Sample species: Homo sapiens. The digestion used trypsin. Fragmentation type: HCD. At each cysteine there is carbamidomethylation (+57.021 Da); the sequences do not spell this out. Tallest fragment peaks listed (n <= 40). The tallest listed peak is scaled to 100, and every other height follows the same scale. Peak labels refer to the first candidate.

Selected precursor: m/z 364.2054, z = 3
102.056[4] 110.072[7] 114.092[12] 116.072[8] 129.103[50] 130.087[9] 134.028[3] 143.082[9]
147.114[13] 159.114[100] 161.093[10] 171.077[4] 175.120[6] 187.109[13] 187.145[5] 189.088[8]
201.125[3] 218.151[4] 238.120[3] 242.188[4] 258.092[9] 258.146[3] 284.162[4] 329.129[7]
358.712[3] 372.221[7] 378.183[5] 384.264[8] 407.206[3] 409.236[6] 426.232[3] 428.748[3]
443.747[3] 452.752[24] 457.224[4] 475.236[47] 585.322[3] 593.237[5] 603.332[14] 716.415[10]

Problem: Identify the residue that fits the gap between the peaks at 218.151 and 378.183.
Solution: Peak-to-peak difference 160.032; matches cysteine (C) with carbamidomethylation, residue mass 160.031.

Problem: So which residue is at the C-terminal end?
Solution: Residue: lysine (K).

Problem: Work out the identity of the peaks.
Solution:
129.103  y1-H2O
130.087  y1-NH3
147.114  y1
159.114  a2
161.093  int. ST-CO
171.077  int. ST-H2O
187.109  b2
189.088  int. ST
201.125  y2-NH3
218.151  y2
238.120  y4++
242.188  int. LK
258.092  int. PC
329.129  int. PCA
358.712  y6++
378.183  y3
409.236  y7++
443.747  y8-H2O++
452.752  y8++
457.224  y4-H2O
475.236  y4
603.332  y5
716.415  y6

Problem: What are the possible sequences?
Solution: SVSTLKPCAK, probability 0.99

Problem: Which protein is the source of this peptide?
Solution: Protein MON2 homolog (MON2, Q7Z3U7), residues 205 to 214.

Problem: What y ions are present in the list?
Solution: y1, y2, y3, y4, y5, y6, y7 and y8.

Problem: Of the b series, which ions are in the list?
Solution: b2.